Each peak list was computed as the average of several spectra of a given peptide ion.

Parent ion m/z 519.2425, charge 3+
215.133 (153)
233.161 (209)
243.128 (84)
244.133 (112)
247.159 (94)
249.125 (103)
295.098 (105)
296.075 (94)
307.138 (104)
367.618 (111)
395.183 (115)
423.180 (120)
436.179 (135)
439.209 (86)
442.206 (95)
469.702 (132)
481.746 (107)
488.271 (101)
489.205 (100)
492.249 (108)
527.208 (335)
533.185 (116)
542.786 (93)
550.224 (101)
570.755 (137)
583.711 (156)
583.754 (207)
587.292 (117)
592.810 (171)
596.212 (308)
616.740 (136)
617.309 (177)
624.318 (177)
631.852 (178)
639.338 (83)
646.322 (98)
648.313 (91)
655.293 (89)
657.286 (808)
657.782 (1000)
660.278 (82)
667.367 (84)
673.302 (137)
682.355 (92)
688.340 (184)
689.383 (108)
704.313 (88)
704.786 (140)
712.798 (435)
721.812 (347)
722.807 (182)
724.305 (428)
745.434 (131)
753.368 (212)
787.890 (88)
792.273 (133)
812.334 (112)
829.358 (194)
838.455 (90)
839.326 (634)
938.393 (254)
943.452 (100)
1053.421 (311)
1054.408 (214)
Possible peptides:
  LEFLDVDKC[Carbamidomethyl]EC[Carbamidomethyl]K (99%)
Formula: C66H106N16O23S2
Calculated mass: 1554.7058 Da
Stretches of unproven order: C11-K12
Peak assignments:
215.133 (153) a2
233.161 (209) n/a
243.128 (84) b2
244.133 (112) n/a
247.159 (94) n/a
249.125 (103) n/a
295.098 (105) n/a
296.075 (94) n/a
307.138 (104) y2
367.618 (111) n/a
395.183 (115) n/a
423.180 (120) n/a
436.179 (135) y3
439.209 (86) n/a
442.206 (95) n/a
469.702 (132) y7^2
481.746 (107) n/a
488.271 (101) n/a
489.205 (100) n/a
492.249 (108) n/a
527.208 (335) y8^2
533.185 (116) n/a
542.786 (93) n/a
550.224 (101) n/a
570.755 (137) n/a
583.711 (156) n/a
583.754 (207) y9^2
587.292 (117) n/a
592.810 (171) n/a
596.212 (308) y4
616.740 (136) n/a
617.309 (177) n/a
624.318 (177) n/a
631.852 (178) n/a
639.338 (83) n/a
646.322 (98) n/a
648.313 (91) n/a
655.293 (89) n/a
657.286 (808) y10^2
657.782 (1000) y10^2 13C
660.278 (82) n/a
667.367 (84) n/a
673.302 (137) n/a
682.355 (92) n/a
688.340 (184) n/a
689.383 (108) n/a
704.313 (88) n/a
704.786 (140) n/a
712.798 (435) y11-18^2
721.812 (347) y11^2
722.807 (182) n/a
724.305 (428) y5
745.434 (131) n/a
753.368 (212) n/a
787.890 (88) n/a
792.273 (133) n/a
812.334 (112) n/a
829.358 (194) n/a
838.455 (90) n/a
839.326 (634) y6
938.393 (254) y7
943.452 (100) b8-17
1053.421 (311) y8
1054.408 (214) y8 13C

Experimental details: The specimen is from Zea mays. Fragmentation method: CID.